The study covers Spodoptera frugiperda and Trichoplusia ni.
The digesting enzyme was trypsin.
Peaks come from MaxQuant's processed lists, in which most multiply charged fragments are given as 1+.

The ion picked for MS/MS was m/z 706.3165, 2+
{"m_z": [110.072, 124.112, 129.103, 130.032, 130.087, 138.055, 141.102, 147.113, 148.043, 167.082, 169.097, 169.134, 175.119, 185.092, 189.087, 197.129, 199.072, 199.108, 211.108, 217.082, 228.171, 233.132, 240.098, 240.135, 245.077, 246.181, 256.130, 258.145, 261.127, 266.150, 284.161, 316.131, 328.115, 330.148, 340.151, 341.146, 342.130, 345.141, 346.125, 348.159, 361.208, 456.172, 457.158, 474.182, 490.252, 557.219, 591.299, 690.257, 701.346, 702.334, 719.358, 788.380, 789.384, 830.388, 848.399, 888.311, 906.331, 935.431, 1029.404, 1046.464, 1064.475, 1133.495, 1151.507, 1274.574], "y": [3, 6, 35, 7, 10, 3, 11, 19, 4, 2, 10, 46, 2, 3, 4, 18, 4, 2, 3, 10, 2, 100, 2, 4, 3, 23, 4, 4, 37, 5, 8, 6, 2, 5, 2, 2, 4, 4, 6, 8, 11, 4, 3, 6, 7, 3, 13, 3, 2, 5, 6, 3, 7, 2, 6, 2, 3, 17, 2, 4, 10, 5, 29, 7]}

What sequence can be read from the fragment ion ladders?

Converting the precursor at m/z 706.3165 (2+) to neutral mass gives 1410.618 Da.

y-ion ladder, read starting at the C-terminus, from H2O plus a proton (19.018):
y1 147.113: +128.095 = K
y2 246.181: +99.068 = V
y3 361.208: +115.027 = D
y4 490.252: +129.044 = E
y5 591.299: +101.047 = T
y6 719.358: +128.059 = Q
y7 848.399: +129.041 = E
y8 935.431: +87.032 = S
y9 1064.475: +129.044 = E
y10 1151.507: +87.032 = S
Remainder from the last y ion to MH+: 260.12 = a mass that would fit L/I + M(+15.99), or P + Y

b series, reading in from the N-terminus, initial value a proton (1.007):
b2 261.127: +260.120 = a mass that would fit L/I + M(+15.99), or P + Y
b3 348.159: +87.032 = S

Result: [260.120]SESEQTEDVK, incomplete where a mass is shown.

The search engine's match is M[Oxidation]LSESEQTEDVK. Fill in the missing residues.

The gap of 260.120 is M[Oxidation]L, calculated 260.119.
Total: 1410.618 Da calculated, 1410.618 Da from the precursor.

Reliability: almost certain, 99%
Assigned peaks:
129.103	y1-H2O
130.087	y1-NH3
147.113	y1
189.087	SE-CO internal
197.129	b2-CH4SO
199.072	SE-H2O internal
217.082	SE internal
228.171	y2-H2O
233.132	a2
245.077	ED internal
246.181	y2
261.127	b2
284.161	b3-CH4SO
328.115	ESE-H2O internal
330.148	b3-H2O
345.141	SEQ internal
346.125	ESE internal
348.159	b3
361.208	y3
474.182	ESEQ internal
490.252	y4
591.299	y5
701.346	y6-H2O
702.334	y6-NH3
719.358	y6
830.388	y7-H2O
848.399	y7
935.431	y8
1046.464	y9-H2O
1064.475	y9
1133.495	y10-H2O
1151.507	y10